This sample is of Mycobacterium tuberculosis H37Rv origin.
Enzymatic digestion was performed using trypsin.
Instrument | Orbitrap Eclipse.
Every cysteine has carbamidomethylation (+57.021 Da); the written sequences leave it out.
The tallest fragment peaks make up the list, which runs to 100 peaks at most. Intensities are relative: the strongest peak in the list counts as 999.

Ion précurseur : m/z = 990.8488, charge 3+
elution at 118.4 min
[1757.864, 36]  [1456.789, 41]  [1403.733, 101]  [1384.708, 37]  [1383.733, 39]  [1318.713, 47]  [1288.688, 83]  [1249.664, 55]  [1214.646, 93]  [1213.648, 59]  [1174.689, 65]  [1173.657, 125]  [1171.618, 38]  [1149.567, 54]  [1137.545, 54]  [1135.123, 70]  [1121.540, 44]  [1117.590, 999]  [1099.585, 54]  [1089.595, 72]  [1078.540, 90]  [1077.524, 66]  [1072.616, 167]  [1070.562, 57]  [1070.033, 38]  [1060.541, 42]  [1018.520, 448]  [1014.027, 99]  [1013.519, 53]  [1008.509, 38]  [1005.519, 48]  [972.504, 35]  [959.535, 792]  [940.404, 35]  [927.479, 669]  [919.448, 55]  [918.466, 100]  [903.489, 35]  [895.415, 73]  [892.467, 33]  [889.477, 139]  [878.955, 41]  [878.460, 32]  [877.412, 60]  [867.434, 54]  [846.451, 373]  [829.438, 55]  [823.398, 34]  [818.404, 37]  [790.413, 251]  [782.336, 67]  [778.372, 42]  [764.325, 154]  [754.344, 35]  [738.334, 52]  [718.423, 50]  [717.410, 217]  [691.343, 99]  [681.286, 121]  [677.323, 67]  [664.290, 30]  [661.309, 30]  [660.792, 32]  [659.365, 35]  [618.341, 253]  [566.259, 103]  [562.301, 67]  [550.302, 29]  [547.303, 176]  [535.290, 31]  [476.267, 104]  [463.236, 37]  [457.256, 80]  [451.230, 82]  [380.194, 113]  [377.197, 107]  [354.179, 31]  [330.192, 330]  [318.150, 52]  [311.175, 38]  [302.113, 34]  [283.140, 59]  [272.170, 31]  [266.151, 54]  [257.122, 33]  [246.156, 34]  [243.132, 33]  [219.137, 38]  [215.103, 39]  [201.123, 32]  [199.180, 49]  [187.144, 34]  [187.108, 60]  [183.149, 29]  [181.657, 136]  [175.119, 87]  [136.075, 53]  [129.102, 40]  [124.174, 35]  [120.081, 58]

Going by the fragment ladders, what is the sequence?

The precursor at m/z 990.8488 with charge 3+ has a neutral mass of 2969.525 Da.

y ladder (C-terminus first), start = water + proton (19.018):
y1 175.119: +156.101 = R
y2 246.156: +71.037 = A
y3 377.197: +131.041 = M
y4 476.267: +99.070 = V
y5 547.303: +71.036 = A
y6 618.341: +71.038 = A
y7 717.410: +99.069 = V
y8 846.451: +129.041 = E
y9 959.535: +113.084 = L/I
y10 1072.616: +113.081 = L/I
y11 1173.657: +101.041 = T
y12 1288.688: +115.031 = D
y13 1403.733: +115.045 = D
Difference between MH+ and the last y ion: 1566.80 = an unread stretch

From a start of one proton (1.007), the b ions read from the N-terminal end:
b2 215.103: +214.096 = a gap that fits D + V (order open)
b ion 677.323: +462.220 = an unread stretch
b ion 790.413: +113.090 = L/I
b ion 889.477: +99.064 = V
b ion 1018.520: +129.043 = E
b ion 1117.590: +99.070 = V
b ion 1214.646: +97.056 = P

The complement of y 1403.733 lies 353.16 from b 1214.646: an unread stretch

That gives [214.096][462.220]LVEVP[353.16]DDTLLEVAAVMAR; these steps do not settle the rest. Read L as L or I.

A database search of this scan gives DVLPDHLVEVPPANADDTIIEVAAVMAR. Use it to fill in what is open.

214.096 = DV (calculated 214.095)
462.220 = LPDH (calculated 462.223)
353.16 = PANA (calculated 353.170)
The whole peptide comes to 2969.517 Da, against 2969.525 measured.

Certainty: 98%
Peaks accounted for: 175.119 (y1), 246.156 (y2), 377.197 (y3), 476.267 (y4), 547.303 (y5), 618.341 (y6), 717.410 (y7), 846.451 (y8), 959.535 (y9), 1072.616 (y10), 1173.657 (y11), 1288.688 (y12), 1403.733 (y13), 878.955 (y17++), 927.479 (y18++), 215.103 (b2), 677.323 (b6), 790.413 (b7), 889.477 (b8), 1018.520 (b9), 1117.590 (b10), 1214.646 (b11), 918.466 (y18-H2O++), 1099.585 (b10-H2O), 187.108 (a2), 1089.595 (a10), 243.132 (internal IE), 257.122 (internal ANA), 266.151 (internal PPA), 283.140 (internal PAN), 354.179 (internal PANA), 380.194 (internal PPAN), 451.230 (internal PPANA), 562.301 (internal PDHLV), 566.259 (internal PPANAD), 691.343 (internal PDHLVE)